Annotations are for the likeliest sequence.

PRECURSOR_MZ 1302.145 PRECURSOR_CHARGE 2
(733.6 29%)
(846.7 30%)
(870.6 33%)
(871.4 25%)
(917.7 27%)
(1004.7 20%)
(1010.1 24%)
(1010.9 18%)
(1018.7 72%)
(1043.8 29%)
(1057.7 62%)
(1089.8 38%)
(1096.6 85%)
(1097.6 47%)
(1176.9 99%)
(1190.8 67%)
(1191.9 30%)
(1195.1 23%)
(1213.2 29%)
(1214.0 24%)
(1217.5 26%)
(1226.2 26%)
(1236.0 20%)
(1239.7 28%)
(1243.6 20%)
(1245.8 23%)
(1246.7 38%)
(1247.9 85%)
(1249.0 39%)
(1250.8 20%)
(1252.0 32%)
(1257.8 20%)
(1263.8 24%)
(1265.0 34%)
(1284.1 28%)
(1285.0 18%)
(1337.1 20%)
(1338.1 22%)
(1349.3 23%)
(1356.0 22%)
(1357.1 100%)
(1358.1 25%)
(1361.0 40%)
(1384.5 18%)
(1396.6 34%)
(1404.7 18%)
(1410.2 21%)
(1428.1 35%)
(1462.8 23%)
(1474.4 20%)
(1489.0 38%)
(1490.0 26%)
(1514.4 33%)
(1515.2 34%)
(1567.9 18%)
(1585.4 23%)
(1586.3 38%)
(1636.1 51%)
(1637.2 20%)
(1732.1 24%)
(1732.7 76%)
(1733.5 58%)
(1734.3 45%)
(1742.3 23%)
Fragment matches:
mz,ion
733.6,y7
846.7,y8
917.7,y9
1018.7,y10
1089.8,y11
1176.9,y12
1247.9,y13
1249.0,y13 isotope
1357.1,b12
1358.1,b12 isotope
1361.0,y14
1428.1,b13
1489.0,y15
1490.0,y15 isotope
1636.1,y16
1637.2,y16 isotope
1732.1,y17-NH3
Top hit: FTAVSYADLFQLASATAIEM[Oxidation]AGGPR (90%)
Mods: oxidation on M20; Calculated mass: 2602.2737 Da; Intensity explained: 35%; Backbone bonds with an ion: 10 of 24; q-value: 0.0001; Neutral mass: 2602.275 Da

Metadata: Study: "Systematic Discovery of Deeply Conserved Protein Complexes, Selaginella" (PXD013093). The origin of the sample is Selaginella moellendorffii. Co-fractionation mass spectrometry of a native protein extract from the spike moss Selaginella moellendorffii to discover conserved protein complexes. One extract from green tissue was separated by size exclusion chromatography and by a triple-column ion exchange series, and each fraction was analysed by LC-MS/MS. The sample: run type: fraction series; material: green tissue; extract: native protein extract, size exclusion chromatography; fraction: SEC fraction 26. The protease used was trypsin. MS used: Orbitrap Fusion Lumos. The fragment scans are low resolution (about ±0.5 m/z).